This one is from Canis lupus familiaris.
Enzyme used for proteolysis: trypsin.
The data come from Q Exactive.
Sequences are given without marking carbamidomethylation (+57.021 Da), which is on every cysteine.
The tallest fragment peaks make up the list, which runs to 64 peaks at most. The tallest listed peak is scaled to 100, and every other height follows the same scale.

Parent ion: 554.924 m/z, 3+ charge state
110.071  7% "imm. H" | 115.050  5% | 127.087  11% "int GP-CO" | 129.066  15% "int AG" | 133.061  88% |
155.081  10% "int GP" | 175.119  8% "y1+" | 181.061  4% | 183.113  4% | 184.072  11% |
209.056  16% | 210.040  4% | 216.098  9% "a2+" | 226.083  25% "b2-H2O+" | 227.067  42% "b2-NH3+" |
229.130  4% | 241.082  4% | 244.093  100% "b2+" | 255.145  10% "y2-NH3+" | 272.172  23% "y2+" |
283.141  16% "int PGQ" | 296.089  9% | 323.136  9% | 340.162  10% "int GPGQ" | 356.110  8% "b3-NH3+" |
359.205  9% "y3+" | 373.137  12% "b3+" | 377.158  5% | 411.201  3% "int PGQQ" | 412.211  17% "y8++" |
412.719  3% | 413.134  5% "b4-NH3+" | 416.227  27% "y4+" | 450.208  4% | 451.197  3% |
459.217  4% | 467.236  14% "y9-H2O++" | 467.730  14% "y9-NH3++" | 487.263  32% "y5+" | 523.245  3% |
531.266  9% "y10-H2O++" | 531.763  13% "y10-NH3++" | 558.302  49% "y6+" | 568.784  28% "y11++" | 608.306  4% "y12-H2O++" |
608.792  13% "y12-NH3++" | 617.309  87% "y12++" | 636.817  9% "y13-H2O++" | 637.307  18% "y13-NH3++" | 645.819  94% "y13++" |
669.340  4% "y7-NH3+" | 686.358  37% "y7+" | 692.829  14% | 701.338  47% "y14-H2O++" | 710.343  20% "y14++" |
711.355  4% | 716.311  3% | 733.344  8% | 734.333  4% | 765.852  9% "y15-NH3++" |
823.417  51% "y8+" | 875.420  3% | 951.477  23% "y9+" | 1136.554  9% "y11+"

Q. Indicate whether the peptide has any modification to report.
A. Negative.

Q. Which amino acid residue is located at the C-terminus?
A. Arginine, i.e. R.

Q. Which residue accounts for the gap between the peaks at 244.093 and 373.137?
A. It works out to 129.044, which fits glutamate (E) (residue mass 129.043).

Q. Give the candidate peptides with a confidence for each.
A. DQEGPGQQHQAAGSPR [99%]

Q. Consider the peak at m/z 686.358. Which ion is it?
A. For m/z 686.358, the assignment is y7+: the last 7 residues (QAAGSPR), charge 1+.

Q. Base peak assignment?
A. For m/z 244.093, the assignment is b2+: the first 2 residues (DQ), charge 1+.

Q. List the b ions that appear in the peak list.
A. b2 and b3.